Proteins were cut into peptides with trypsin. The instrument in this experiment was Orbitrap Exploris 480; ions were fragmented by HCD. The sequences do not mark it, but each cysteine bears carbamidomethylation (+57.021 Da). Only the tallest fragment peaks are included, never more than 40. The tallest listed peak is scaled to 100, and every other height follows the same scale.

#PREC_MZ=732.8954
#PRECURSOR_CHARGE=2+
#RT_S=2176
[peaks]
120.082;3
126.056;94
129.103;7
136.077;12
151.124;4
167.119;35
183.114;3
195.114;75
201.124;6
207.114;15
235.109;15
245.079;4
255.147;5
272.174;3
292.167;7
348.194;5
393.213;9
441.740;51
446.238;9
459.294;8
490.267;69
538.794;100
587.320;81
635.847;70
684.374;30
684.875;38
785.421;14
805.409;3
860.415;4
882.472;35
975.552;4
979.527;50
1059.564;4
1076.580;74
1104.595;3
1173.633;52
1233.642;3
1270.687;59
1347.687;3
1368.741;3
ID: PPPPPPPPLESSPR
Estimated confidence: 99%
Lower-ranked matches: none
Calculated mass: 1463.7773 Da
Intensity explained: 81%
Measured neutral mass: 1463.776 Da
Specificity: one end was not made by the enzyme
Order taken from the database: P8-E10, P13-R14
What each peak is:
m/z 538.794: y10++
m/z 587.320: y11++
m/z 195.114: b2
m/z 1076.580: y10
m/z 635.847: y12++
m/z 490.267: y9++
m/z 1270.687: y12
m/z 1173.633: y11
m/z 441.740: y8++
m/z 979.527: y9
m/z 684.875: y13++ iso1
m/z 882.472: y8
m/z 167.119: a2
m/z 684.374: y13++
m/z 785.421: y7
m/z 393.213: y7++
m/z 446.238: y4
m/z 292.167: b3
m/z 255.147: y2-NH3
m/z 272.174: y2